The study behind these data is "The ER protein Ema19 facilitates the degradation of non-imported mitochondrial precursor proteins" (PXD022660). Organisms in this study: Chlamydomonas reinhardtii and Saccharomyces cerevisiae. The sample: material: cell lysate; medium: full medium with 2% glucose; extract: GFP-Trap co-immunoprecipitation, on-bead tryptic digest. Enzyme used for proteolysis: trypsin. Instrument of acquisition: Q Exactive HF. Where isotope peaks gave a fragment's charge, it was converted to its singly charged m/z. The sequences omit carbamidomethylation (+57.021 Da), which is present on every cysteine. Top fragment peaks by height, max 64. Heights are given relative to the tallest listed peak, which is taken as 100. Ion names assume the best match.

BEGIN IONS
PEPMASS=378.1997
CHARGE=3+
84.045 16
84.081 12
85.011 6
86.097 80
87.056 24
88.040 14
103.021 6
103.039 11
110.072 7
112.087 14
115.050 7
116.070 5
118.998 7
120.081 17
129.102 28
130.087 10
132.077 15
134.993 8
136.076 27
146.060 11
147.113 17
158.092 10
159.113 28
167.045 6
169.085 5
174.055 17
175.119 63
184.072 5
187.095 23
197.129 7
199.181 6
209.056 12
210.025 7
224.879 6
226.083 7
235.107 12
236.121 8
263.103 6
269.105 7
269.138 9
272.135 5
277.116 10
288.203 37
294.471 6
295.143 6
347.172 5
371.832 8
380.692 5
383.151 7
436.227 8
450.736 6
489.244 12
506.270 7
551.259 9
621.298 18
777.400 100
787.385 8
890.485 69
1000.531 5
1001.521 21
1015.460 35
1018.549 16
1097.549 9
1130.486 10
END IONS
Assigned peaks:
  175.12 y1 +R
  288.20 y2 +I
  506.27 y3 +W[+31.9898]
  621.30 y4 +D
  777.40 y5 +R
  890.49 y6 +L
  1018.55 y7 +Q
  158.09 y1-17
  489.24 y3-17
  380.69 y5-17^2+
  1000.53 y7-18
  1001.52 y7-17
  226.08 b2-17
  87.06 a1
  272.14 int. RD
  84.05 immonium Q-17
  86.10 immonium L/I
  88.04 immonium D
  112.09 immonium R-17
Sequence: NQLRDW[+31.9898]IR, fairly high, 90%
Molecular formula: C48H77N17O15 | Theoretical neutral mass: 1131.5785 Da | Backbone bonds with an ion: 7 of 7 | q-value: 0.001 | Measured neutral mass: 1131.577 Da | Order not shown by the fragments: none